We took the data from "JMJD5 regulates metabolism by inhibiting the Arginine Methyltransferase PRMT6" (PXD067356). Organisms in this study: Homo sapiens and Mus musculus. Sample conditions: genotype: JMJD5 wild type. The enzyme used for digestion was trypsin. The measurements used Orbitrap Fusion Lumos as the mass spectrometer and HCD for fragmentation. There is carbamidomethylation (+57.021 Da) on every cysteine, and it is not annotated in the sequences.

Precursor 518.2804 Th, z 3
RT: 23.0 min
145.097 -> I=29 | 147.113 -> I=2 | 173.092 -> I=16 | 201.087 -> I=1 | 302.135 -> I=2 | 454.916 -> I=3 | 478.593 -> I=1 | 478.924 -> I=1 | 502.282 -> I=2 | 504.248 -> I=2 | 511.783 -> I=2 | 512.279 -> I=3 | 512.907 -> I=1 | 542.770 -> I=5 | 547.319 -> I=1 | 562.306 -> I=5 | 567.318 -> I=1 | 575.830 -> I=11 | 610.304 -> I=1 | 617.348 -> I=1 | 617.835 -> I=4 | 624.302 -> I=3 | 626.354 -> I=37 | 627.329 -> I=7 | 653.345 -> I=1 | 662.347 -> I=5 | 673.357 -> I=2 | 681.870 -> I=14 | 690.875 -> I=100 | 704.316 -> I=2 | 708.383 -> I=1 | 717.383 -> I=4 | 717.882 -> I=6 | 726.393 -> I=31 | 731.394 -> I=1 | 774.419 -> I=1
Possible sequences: {"TAETGYMQRRLVK": "high"}
Mods: none; Molecular formula: C66H113N21O20S; Calculated monoisotopic mass: 1551.8191 Da; Error: +0.1 ppm; Share of listed intensity explained: 85%; Cleavages seen: 6 of 12; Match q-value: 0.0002; Observed mass: 1551.819 Da; Residues whose order the peaks leave open: Y6-V12
Ions assigned: y1 (147.113), y8^2+ (547.319), y9^2+ (575.830), y10^2+ (626.354), y11^2+ (690.875), y12^2+ (726.393), b2 (173.092), b3 (302.135), y9-17^2+ (567.318), y10-18^2+ (617.348), y10-17^2+ (617.835), y11-18^2+ (681.870), y12-18^2+ (717.383), y12-17^2+ (717.882), a2 (145.097), p-18^3+ (512.279), internal AE (201.087)